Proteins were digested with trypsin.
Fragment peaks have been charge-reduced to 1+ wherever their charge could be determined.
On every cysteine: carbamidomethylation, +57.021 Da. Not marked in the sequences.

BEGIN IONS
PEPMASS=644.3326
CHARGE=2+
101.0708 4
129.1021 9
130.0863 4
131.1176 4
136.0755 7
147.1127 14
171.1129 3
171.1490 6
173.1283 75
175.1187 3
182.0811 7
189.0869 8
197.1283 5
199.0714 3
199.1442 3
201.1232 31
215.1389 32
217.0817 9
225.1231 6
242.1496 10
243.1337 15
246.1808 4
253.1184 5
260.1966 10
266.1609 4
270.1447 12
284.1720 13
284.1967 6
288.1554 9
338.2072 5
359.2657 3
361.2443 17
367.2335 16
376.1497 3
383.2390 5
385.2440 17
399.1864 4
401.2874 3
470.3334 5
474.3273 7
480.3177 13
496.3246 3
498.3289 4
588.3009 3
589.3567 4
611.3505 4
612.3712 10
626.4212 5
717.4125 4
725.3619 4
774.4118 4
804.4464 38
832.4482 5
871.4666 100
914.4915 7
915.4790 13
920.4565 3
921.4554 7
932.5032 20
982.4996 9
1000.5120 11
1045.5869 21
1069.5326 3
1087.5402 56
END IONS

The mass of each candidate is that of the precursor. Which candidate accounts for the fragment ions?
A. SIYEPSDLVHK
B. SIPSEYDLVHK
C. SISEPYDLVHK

Candidate C.

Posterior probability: 0.99
Fragment annotation:
y7 871.4666
a2 173.1283
y9 1087.5402
b2 201.1232
y1 147.1127
y2 284.1720
b3-H2O 270.1447
y8 1000.5120
b3 288.1554
int. SE 217.0817
y1-H2O 129.1021
y8-H2O 982.4996
int. SE-CO 189.0869
imm(Y) 136.0755
y3 383.2390
b4-H2O 399.1864
int. PYDLVH 725.3619
y6 774.4118
y2-H2O 266.1609
y1-NH3 130.0863
y5 611.3505
int. PYD 376.1497
y9-H2O 1069.5326
y4 496.3246
int. PYDLV 588.3009
int. SE-H2O 199.0714